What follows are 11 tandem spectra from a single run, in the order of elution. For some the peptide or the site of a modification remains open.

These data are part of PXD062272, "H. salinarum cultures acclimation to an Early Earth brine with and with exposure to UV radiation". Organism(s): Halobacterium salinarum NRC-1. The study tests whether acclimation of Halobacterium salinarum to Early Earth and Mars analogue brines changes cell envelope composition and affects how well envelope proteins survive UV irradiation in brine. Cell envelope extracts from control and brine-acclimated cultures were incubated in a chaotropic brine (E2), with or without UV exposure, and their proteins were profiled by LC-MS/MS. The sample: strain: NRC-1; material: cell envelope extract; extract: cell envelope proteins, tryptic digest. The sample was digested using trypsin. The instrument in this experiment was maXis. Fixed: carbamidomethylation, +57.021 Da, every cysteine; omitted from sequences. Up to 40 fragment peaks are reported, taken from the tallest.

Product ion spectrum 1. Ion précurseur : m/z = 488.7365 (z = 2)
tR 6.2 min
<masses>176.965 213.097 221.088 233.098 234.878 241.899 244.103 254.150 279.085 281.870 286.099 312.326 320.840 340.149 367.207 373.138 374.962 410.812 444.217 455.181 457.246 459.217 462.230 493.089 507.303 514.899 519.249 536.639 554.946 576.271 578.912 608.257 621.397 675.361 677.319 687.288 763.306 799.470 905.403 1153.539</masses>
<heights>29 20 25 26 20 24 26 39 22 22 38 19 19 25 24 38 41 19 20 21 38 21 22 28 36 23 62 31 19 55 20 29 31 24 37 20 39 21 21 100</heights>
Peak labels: y5 519.25, y6 576.27, y7 677.32, y9-18^2+ 444.22
What it could be:
  ADLTGSADAR | probable

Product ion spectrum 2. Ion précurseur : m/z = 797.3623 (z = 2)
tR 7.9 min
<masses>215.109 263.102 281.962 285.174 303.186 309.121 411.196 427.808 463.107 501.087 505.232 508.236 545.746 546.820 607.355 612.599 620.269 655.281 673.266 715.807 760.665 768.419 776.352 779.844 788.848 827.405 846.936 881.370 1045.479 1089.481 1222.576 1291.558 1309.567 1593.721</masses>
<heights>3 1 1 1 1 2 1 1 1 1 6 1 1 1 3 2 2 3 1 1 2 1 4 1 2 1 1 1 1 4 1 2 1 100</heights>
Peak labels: precursor 1593.72, y5 505.23, b10 1089.48, y12^2+ 655.28, y6 620.27, precursor-17^2+ 788.85, b12 1291.56, y12 1309.57, y8 881.37, b8 827.41
What it could be:
  AGRPTETNFDSDAGR | probable

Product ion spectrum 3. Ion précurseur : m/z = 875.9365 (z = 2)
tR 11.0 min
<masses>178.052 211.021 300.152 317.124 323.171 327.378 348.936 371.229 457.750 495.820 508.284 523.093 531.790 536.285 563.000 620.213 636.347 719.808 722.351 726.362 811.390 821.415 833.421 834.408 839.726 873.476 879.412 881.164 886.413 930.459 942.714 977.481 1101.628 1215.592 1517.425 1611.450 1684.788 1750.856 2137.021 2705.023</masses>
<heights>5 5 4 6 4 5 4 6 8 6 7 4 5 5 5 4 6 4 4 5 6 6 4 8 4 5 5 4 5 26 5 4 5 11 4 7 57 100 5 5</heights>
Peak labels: precursor 1750.86, y10 930.46, y13 1215.59, a5 508.28, b8 821.42, b5 536.29, y15^2+ 726.36, b3 300.15, y9 833.42
What it could be:
  IADVHVADPTVGGASDAR | possible

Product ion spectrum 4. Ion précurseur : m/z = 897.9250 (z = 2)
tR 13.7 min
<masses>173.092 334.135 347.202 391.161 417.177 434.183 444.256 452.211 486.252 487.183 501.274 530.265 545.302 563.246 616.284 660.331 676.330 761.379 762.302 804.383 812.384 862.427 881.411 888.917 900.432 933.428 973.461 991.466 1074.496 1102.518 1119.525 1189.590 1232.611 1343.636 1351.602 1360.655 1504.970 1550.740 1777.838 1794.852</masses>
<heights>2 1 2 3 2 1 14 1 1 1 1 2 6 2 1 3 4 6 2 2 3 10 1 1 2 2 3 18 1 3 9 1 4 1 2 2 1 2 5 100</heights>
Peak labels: precursor 1794.85, y9 991.47, y4 444.26, y8 862.43, y10 1119.53, y5 545.30, y7 761.38, b6 676.33, y11 1232.61, int FDQ 391.16, y9-18 973.46, y6 660.33, b8 933.43, b4-18 417.18, b7 804.38, b12 1351.60, b5 563.25, b2 173.09, y3 347.20, y12-17 1343.64, precursor-18^2+ 888.92
What it could be:
  TAFDQLQETTDTPATR | confident

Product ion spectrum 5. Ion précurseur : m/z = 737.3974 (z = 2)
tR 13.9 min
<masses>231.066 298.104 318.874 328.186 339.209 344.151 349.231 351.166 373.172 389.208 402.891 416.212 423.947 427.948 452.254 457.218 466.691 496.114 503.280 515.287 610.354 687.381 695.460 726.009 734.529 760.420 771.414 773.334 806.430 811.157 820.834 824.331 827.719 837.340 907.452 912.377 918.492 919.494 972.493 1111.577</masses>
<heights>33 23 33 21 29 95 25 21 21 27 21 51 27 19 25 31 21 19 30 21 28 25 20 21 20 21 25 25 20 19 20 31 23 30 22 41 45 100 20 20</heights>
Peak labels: b3 344.15, y9 918.49, y4 503.28, y7 760.42
What it could be:
  IDDLVSAGTVVEQK | probable

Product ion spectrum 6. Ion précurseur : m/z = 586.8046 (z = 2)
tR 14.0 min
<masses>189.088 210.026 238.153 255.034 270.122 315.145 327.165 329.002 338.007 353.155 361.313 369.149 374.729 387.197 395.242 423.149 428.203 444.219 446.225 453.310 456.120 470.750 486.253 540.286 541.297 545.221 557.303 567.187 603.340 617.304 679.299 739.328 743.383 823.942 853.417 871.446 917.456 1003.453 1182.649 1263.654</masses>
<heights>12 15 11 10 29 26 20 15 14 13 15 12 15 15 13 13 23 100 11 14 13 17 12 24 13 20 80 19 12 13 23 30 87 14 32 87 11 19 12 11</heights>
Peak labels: y4 444.22, y6 743.38, y7 871.45, y5 557.30, int QW 315.15, y3 387.20, b2 189.09
What it could be:
  STIQWIGPDR | confident

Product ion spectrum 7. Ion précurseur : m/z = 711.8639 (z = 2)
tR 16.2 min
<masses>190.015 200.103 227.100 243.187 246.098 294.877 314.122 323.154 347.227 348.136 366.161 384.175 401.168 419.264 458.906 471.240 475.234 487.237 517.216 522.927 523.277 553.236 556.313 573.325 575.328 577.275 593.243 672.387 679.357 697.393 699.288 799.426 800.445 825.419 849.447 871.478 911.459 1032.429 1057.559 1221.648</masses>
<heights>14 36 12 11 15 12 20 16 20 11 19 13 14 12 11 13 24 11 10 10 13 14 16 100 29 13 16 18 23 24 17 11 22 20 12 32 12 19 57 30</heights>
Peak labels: y5 573.33, y9 1057.56, y8 871.48, y7 800.45, y3 347.23, b3 366.16, y6 672.39
What it could be:
  TTYWAQVPESLK | confident

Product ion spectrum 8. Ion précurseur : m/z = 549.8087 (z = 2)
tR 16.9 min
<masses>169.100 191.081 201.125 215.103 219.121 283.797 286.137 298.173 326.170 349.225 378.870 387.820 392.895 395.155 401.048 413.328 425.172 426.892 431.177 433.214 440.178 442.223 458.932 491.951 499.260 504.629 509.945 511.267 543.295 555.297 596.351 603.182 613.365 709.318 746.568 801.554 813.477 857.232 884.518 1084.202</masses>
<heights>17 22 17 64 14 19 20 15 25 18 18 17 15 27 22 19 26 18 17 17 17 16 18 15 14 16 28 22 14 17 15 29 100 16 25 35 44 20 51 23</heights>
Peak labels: y5 613.37, b2 215.10, y8 884.52, y7 813.48, int IPD 326.17, b3 286.14, y5-17 596.35, int SIP 298.17
What it could be:
  VDASIPDLLR | probable

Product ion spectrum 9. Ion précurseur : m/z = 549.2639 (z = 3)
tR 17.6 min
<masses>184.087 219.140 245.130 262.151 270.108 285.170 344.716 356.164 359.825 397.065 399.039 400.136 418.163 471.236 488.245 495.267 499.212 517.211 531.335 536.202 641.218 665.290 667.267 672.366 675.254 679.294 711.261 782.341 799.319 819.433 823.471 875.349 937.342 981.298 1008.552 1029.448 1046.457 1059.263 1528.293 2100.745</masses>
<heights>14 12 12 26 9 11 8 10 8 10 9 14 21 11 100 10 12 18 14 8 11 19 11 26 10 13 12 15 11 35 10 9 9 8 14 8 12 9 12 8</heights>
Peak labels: y4 488.25, y7 819.43, y6 672.37, y2 262.15
What it could be:
  FVTSNDYFALPESR | probable

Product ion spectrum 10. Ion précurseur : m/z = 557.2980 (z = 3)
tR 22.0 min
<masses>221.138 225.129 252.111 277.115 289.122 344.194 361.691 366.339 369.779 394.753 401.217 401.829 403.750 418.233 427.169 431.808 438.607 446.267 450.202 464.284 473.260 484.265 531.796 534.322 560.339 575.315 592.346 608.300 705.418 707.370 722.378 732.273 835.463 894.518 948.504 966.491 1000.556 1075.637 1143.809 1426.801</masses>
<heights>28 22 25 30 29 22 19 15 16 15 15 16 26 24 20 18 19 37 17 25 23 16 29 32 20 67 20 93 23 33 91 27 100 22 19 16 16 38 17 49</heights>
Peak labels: y7 835.46, b7 608.30, y6 722.38, y5 575.32, y13 1426.80, y4 446.27, b8 707.37, int FE 277.12, y9^2+ 531.80, int PPGIV 464.28, y7^2+ 418.23, y8-18^2+ 473.26, y6^2+ 361.69, b10 948.50
What it could be:
  AGDPPGIVQLFEIGTR | probable

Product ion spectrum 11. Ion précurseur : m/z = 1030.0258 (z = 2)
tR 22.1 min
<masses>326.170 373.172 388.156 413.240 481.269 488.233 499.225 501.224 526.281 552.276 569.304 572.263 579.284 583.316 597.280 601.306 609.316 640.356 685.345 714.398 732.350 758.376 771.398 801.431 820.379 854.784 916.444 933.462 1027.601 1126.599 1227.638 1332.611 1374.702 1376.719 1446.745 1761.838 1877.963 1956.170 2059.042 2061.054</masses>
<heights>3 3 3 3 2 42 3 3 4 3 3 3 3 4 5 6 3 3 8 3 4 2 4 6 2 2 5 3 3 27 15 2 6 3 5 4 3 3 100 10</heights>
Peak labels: precursor 2059.04, y4 488.23, y10 1126.60, y11 1227.64, b7 685.35, y5 601.31, y12 1374.70, y7 801.43, y8 916.44, b6-17 597.28, y14-18^2+ 771.40, y16 1761.84, int PIDSL 526.28, b9 933.46, y6 714.40, int PID 326.17, b4 413.24, y3-18 373.17
What it could be:
  IALDSNAFTPIDSLLPEDK | confident